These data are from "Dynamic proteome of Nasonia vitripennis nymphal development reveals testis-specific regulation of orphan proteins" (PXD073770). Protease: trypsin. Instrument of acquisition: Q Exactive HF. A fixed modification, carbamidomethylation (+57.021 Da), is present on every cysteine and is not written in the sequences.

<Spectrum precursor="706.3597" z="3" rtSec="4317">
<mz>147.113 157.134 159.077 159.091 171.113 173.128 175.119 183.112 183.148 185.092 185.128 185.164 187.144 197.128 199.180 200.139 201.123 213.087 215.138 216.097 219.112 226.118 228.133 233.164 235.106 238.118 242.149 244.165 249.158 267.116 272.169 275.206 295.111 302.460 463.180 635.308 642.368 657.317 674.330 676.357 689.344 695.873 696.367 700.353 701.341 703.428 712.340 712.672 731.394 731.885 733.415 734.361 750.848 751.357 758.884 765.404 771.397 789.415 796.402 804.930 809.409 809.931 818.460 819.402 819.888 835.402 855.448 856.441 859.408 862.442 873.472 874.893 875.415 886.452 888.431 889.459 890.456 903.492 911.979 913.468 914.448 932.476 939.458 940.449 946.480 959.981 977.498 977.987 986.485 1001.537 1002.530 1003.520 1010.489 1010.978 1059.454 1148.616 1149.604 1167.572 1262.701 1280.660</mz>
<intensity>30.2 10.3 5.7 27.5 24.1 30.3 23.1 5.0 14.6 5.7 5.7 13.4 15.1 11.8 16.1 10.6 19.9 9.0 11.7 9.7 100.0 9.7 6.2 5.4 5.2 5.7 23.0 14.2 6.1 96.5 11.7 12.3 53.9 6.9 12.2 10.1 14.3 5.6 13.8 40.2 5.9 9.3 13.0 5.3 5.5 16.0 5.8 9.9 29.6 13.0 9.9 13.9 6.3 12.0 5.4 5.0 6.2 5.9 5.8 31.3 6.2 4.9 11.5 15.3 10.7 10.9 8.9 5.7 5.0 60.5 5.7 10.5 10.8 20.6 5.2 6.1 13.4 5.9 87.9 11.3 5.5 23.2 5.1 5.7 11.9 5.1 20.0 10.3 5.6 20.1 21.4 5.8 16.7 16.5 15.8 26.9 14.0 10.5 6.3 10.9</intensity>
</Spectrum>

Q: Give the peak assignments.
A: 267.12 is a2+, 911.98 is y16++, 862.44 is y15++, 295.11 is b2+, 804.93 is y14++, 147.11 is y1+, 731.39 is y13++, 1148.62 is y10+, 1001.54 is y9+, 977.50 is y17++, 275.21 is y2+, 463.18 is DFAE internal, 695.87 is y12++, 700.35 is p-H2O+++

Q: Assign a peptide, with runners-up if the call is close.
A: YMVDFAEIFGANREQAKK
Confidence in the match: 90%

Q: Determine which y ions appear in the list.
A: y1, y2, y9, y10, y12, y13, y14, y15, y16 and y17.

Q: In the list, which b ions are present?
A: b2.

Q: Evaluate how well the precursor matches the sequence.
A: Theoretical m/z 706.3543; mass error +7.6 ppm.

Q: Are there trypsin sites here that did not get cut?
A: The number of missed sites is 2: after R13 and K17.